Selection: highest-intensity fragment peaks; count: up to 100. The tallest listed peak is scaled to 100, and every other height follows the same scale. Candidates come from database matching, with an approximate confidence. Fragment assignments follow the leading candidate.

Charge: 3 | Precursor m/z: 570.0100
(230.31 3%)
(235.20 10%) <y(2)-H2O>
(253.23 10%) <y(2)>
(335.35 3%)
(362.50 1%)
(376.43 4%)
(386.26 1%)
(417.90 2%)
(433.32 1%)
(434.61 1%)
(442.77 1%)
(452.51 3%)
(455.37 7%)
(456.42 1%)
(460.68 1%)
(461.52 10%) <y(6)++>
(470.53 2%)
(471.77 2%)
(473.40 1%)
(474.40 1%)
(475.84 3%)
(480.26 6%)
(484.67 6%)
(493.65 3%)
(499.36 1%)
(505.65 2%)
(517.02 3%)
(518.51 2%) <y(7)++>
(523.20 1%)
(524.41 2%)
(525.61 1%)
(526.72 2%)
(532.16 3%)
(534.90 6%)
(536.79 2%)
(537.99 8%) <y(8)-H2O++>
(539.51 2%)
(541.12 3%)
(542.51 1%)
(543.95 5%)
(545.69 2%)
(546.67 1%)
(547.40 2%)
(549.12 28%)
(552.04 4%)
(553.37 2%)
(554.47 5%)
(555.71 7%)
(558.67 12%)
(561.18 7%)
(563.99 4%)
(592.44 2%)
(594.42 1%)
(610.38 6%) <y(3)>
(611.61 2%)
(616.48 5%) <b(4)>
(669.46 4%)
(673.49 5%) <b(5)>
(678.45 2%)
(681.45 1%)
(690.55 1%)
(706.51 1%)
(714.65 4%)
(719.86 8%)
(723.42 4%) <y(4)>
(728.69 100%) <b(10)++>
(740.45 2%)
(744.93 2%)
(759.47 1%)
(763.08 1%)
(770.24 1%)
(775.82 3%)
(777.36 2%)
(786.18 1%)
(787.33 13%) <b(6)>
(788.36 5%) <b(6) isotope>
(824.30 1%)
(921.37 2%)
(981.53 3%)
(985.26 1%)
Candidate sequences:
- [TMT6plex]-VTSVGNPTIK[TMT6plex]PH (very high)
PTMs: a TMT 6/10/11-plex tag on the N-terminus and a TMT 6/10/11-plex tag on K10
Molecular formula: C71[13C]8H132N18[15N]2O21
Calculated mass: 1707.0085 Da
Explained intensity: 46%
Bond coverage: 6 of 11
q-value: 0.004
Species: Homo sapiens
Peptide ends: one end was not made by the enzyme
Residues whose order the peaks leave open: V1-V4, P7-T8, P11-H12

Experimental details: The material is from Homo sapiens. Experimental condition: run type: fraction series; material: hiPSC-derived pancreatic endocrine cells and adult pancreatic islets (mixed in TMT pool); extract: basic pH reversed-phase peptide fraction. Protease used: trypsin. Fragmentation was carried out by CID, with Orbitrap Fusion as the instrument. Fragment tolerance: 0.5 m/z.